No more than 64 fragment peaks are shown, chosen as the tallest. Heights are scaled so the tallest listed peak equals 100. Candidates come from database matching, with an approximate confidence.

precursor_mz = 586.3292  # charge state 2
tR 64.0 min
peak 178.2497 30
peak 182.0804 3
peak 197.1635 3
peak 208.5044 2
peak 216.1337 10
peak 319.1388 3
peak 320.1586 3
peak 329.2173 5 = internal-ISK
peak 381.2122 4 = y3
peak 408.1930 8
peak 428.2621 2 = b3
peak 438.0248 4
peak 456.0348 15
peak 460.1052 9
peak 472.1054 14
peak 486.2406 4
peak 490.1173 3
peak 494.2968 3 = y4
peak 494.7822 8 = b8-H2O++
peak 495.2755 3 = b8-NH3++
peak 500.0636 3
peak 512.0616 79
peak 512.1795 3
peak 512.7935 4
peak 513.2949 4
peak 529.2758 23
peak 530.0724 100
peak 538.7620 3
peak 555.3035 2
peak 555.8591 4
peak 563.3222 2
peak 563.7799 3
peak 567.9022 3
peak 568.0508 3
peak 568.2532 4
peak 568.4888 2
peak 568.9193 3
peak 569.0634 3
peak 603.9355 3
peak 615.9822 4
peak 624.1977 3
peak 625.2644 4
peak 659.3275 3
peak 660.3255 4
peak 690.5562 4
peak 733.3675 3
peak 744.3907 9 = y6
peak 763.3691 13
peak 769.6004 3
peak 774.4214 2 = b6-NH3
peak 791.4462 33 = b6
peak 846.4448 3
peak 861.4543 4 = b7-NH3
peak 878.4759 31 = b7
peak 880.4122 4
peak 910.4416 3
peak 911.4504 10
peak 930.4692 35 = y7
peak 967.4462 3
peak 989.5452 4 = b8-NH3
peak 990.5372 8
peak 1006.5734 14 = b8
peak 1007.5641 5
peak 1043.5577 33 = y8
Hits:
#1 KLWSYISKF (99%)
Chemical formula: C59H86N12O13 | Calculated mass: 1170.6437 Da | Error: +0.1 ppm | Matched intensity: 30% | Cleavages seen: 7 of 8 | Protein: Ribosomal protein S6 kinase delta-1 (RPS6KC1, Q96S38) | Location: 411-419 | Organism: Homo sapiens

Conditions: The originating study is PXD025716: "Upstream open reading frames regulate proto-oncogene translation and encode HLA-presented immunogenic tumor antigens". The specimen is from Homo sapiens. Experimental condition: material: CD34-enriched hematopoietic progenitor cells from mobilized blood; clinical group: benign (no hematological malignancy); extract: HLA class I peptides (W6/32 immunoaffinity); method: nano-LC-MS/MS, Orbitrap Fusion Lumos, CID, positive. Protease digestion: not performed. MS2 fragmentation method: CID.